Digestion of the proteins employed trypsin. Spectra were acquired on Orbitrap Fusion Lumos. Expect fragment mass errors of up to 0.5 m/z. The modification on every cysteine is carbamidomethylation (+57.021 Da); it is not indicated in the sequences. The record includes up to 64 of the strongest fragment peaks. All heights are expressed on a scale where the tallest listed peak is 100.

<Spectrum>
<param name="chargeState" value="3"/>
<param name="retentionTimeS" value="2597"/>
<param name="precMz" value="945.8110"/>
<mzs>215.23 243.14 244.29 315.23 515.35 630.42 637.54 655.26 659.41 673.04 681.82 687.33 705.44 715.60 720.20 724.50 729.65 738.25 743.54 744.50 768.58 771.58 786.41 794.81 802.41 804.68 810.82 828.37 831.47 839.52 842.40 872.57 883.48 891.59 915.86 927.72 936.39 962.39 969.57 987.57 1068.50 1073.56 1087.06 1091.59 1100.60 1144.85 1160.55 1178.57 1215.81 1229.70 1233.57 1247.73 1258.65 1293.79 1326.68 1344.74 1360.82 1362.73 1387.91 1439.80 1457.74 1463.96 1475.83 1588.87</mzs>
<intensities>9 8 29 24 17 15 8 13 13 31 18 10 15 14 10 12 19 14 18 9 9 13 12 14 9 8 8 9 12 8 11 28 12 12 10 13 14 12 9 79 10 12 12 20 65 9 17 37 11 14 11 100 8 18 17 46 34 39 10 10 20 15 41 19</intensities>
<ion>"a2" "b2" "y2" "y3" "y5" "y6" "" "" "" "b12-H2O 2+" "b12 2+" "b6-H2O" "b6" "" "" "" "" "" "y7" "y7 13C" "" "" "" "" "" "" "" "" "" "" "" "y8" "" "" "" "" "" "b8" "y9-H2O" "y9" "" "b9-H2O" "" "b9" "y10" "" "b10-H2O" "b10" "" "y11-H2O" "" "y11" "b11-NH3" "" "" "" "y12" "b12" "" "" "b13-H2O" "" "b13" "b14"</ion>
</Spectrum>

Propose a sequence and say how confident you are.
EIFEDAKEESPSIIFIDELDSIAPK (99%)

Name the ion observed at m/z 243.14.
The signal at m/z 243.14 corresponds to b2, namely the first 2 residues (EI), charge 1+.

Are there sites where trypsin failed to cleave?
After K7; 1 in total.